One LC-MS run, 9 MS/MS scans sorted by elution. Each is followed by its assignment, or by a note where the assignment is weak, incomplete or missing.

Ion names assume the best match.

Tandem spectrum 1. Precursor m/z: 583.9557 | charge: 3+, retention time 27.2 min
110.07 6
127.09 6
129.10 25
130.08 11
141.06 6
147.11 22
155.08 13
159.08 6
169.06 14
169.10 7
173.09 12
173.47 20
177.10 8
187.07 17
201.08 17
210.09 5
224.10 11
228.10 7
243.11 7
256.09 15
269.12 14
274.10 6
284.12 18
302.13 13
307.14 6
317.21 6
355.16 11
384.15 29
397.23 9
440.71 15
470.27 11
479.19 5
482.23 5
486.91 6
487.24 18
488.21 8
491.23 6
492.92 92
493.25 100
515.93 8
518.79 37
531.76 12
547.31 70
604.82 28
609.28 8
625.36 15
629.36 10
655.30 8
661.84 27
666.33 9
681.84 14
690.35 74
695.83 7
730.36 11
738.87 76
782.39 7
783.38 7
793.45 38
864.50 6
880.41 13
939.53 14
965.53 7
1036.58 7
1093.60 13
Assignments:
147.11,y1
317.21,y3
629.36,y7
939.53,y10
470.27,y10²⁺
1036.58,y11
518.79,y11²⁺
1093.60,y12
547.31,y12²⁺
604.82,y13²⁺
661.84,y14²⁺
690.35,y15²⁺
738.87,y16²⁺
492.92,y16³⁺
782.39,y17²⁺
187.07,b2
274.10,b3
129.10,y1-H2O
130.08,y1-NH3
681.84,y15-NH3²⁺
730.36,y16-NH3²⁺
169.06,b2-H2O
256.09,b3-H2O
159.08,a2
127.09,int PG-CO
155.08,int PG
269.12,int PGN
384.15,int PGND
493.25,y16³⁺ iso1
Possible sequences:
1. EGSPGNDGPPGRP[Oxidation]GAAGLK, medium, 65%

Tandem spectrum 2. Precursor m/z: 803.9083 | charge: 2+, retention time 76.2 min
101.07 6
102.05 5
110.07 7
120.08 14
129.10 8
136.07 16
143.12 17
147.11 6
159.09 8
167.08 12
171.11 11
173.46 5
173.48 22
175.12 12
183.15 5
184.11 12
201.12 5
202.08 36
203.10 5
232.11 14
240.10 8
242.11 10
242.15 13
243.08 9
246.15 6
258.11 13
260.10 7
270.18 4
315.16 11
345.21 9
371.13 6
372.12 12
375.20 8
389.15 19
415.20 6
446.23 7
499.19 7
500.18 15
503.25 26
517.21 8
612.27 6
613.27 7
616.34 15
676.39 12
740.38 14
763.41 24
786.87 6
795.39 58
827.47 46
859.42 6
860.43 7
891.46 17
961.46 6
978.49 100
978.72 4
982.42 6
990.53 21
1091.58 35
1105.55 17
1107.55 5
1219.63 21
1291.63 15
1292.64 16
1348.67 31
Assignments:
175.12,y1
246.15,y2
827.47,y8
990.53,y9
1105.55,y10
1291.63,y11
202.08,b2
315.16,b3
415.20,int IWD
101.07,imm(Q)
136.07,imm(Y)
159.09,imm(W)
1292.64,y11 iso1
Possible sequences:
1. SNIWDYPSVGQIAR via the M+1 peak, high, 99%
PTMs: none

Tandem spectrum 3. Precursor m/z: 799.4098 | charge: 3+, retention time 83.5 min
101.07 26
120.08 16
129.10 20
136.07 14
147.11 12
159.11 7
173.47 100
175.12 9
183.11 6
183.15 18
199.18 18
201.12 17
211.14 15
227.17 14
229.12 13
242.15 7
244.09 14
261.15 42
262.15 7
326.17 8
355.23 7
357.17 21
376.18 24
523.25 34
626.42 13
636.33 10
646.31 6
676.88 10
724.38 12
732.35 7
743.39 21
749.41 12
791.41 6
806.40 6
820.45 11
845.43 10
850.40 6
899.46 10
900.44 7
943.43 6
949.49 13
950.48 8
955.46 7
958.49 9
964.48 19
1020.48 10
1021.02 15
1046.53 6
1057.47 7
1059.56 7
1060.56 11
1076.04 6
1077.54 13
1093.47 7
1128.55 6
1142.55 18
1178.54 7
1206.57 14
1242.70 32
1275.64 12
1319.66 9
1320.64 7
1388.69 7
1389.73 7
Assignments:
147.11,y1
261.15,y2
376.18,y3
523.25,y4
636.33,y5
749.41,y6
820.45,y7
949.49,y8
1077.54,y9
899.46,y15²⁺
229.12,b2
357.17,b3
1093.47,b9
1206.57,b10
1319.66,b11
129.10,y1-H2O
955.46,y16-NH3²⁺
1076.04,y18-NH3²⁺
201.12,a2
355.23,int QLI
101.07,imm(Q)
120.08,imm(F)
Possible sequences:
1. IDQLEGDH[Carbamidomethyl]QLIQEALIFDNK, medium, 65%
2. IDQLEGD[Carbamidomethyl]HQLIQEALIFDNK, very low, 10%

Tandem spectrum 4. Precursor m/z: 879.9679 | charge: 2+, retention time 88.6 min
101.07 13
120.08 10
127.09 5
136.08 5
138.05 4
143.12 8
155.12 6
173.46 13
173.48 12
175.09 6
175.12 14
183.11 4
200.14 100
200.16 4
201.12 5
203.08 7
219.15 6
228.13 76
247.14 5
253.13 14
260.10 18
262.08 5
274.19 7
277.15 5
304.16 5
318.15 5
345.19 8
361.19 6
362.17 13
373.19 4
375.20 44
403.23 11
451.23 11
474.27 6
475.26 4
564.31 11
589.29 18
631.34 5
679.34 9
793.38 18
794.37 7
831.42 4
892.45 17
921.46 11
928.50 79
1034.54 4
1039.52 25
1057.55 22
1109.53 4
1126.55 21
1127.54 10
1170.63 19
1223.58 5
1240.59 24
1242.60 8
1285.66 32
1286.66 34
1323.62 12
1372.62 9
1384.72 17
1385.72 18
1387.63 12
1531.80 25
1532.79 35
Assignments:
175.12,y1
274.19,y2
403.23,y3
631.34,y5
928.50,y8
1057.55,y9
1170.63,y10
1285.66,y11
1384.72,y12
1531.80,y13
228.13,b2
375.20,b3
474.27,b4
589.29,b5
831.42,b7
200.14,a2
183.11,int TV-H2O
201.12,int TV
219.15,int FV-CO
247.14,int FV
362.17,int FVD
120.08,imm(F)
1286.66,y11 iso1
1385.72,y12 iso1
1532.79,y13 iso1
Possible sequences:
1. [Carbamyl]-AIFVDLEPTVIDEVR, fairly high, 85%
PTMs: carbamylation on the N-terminus

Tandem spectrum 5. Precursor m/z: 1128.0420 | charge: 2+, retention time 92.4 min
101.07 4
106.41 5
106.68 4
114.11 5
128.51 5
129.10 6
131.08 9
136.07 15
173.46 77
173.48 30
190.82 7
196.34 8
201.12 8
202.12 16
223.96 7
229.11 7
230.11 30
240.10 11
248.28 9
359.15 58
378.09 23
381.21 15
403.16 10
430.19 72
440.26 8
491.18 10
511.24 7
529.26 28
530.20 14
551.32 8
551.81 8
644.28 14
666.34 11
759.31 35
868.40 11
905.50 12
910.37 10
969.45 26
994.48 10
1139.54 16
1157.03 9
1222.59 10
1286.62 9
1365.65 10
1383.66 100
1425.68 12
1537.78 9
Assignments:
381.21,y3
551.32,y5
666.34,y6
868.40,y8
1139.54,y11
1383.66,y13
230.11,b2
359.15,b3
430.19,b4
529.26,b5
644.28,b6
759.31,b7
969.45,b9
1286.62,b12
129.10,y1-H2O
1365.65,y13-H2O
511.24,b5-H2O
131.08,a1
202.12,a2
201.12,int DI-CO
229.11,int DI
Possible sequences:
1. [Carbamidomethyl]-TAEAVDDIPFGITSDDAVFSK, medium, 75%

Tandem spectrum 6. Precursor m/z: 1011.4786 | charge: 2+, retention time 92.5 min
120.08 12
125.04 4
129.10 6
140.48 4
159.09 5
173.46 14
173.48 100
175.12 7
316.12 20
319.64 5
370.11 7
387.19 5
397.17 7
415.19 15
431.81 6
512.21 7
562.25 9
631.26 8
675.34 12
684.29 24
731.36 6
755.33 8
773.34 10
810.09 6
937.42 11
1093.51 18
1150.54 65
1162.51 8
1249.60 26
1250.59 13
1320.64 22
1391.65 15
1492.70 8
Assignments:
175.12,y1
562.25,y5
675.34,y6
937.42,y8
1093.51,y10
1150.54,y11
1249.60,y12
1320.64,y13
1391.65,y14
316.12,b4
415.19,b5
631.26,b7
773.34,b9
512.21,b6-H2O
684.29,b8-H2O
755.33,b9-H2O
120.08,imm(F)
Possible sequences:
1. [Carbamyl]-GTGGVDTAAVGGVFDISNADR, fairly high, 85%
PTMs: carbamylation on the N-terminus

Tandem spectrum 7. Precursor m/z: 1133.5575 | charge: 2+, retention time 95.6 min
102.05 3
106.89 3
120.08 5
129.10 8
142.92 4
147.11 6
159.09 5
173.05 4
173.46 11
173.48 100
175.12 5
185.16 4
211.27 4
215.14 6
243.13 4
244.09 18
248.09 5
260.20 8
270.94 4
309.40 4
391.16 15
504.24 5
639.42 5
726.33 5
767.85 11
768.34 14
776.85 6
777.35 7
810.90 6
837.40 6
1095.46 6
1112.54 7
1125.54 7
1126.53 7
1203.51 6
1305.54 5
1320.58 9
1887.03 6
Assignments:
147.11,y1
260.20,y2
173.05,b1
244.09,b2
391.16,b3
504.24,b4
129.10,y1-H2O
837.40,y16-H2O²⁺
102.05,imm(E)
120.08,imm(F)
Possible sequences:
1. [Carbamyl]-EAFLASDDKGDSLDSVEALIK, low, 40%

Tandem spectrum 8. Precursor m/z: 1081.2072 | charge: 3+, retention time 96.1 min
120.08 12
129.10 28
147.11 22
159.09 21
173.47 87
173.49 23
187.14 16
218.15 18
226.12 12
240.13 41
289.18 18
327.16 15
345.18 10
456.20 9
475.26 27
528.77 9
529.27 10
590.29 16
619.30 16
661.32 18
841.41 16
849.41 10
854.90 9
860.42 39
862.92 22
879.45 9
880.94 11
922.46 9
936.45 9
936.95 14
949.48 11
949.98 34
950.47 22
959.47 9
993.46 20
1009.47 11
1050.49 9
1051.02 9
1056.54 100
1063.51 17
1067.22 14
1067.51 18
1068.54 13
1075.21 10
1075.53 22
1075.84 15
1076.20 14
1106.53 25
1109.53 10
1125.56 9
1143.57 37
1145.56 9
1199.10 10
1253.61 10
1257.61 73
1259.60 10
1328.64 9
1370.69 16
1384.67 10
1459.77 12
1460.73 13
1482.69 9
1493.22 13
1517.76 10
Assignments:
147.11,y1
218.15,y2
289.18,y3
475.26,y4
590.29,y5
661.32,y6
860.42,y8
1056.54,y10
528.77,y10²⁺
1143.57,y11
1257.61,y12
1370.69,y13
1517.76,y14
880.94,y16²⁺
1068.54,y19²⁺
1384.67,y24²⁺
345.18,b3
1106.53,b9
862.92,b14²⁺
936.45,b15²⁺
129.10,y1-H2O
1125.56,y11-H2O
240.13,b2-H2O
327.16,b3-H2O
456.20,b4-H2O
1075.53,parent-NH3³⁺
120.08,imm(F)
159.09,imm(W)
529.27,y10²⁺ iso1
Possible sequences:
1. [Carbamyl]-TLSEDEKFLFLDKDFINSPVAQADWAAK, fairly high, 90%
PTMs: carbamylation on the N-terminus

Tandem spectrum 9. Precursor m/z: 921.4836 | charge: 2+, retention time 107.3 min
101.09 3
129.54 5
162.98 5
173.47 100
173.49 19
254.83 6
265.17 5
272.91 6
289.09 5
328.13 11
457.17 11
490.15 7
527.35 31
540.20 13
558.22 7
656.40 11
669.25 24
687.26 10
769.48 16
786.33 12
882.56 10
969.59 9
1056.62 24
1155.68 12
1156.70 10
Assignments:
527.35,y5
656.40,y6
769.48,y7
882.56,y8
969.59,y9
1056.62,y10
1155.68,y11
328.13,b3
457.17,b4
558.22,b5
687.26,b6
786.33,b7
540.20,b5-H2O
669.25,b6-H2O
Possible sequences:
1. C[Pyro-carbamidomethyl]ALETEVSSLLEPLGLK, medium, 70%

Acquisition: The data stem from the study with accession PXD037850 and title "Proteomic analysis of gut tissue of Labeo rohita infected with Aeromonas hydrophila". Origin (species): Labeo rohita. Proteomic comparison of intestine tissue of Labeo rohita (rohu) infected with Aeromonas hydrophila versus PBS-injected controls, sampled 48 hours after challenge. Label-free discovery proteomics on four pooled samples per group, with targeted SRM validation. The enzyme used for digestion was trypsin. MS2 spectra: HCD, acquired on Orbitrap Fusion.